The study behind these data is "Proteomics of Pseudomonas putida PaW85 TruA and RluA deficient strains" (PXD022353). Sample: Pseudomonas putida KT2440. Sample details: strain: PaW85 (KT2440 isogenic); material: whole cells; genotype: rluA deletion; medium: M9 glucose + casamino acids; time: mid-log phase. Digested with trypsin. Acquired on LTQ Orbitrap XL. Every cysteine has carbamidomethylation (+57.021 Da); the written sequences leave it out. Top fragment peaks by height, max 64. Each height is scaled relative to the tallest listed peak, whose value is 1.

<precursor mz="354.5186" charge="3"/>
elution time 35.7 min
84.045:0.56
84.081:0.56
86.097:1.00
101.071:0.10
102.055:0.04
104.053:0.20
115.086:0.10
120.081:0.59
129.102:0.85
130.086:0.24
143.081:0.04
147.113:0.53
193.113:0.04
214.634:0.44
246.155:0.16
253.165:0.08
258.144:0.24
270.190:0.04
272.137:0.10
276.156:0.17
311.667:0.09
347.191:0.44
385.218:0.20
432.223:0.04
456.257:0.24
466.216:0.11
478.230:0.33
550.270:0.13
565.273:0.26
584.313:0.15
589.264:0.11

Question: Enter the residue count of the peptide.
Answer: It has 9 residues.

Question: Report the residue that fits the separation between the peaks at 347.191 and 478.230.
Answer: The step is 131.039; methionine (M) has residue mass 131.040 and matches it.

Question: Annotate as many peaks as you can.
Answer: y1 at 147.113, y2 at 276.156, y3 at 347.191, y4 at 478.230, b2 at 270.190, b3 at 385.218, b3++ at 193.113, b4 at 456.257, b5 at 584.313, y1-H2O at 129.102, y1-NH3 at 130.086, y2-H2O at 258.144, y5-NH3 at 589.264, y8-NH3++ at 466.216, b2-NH3 at 253.165, internal RN(deam) at 272.137, imm. E-H2O at 84.045, imm. K-NH3 at 84.081, imm. L/I at 86.097, imm. Q at 101.071, imm. E at 102.055, imm. M at 104.053

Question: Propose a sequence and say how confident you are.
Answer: IRN(deam)AQMAEK
ID confidence: very high, 99%

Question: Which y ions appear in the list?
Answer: y1, y2, y3 and y4.

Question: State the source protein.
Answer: Small ribosomal subunit protein uS8 (rpsH, Q88QM1), residues 14 to 22.

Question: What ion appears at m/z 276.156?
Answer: m/z 276.156, ion y2, the last 2 residues (EK), charge 1+.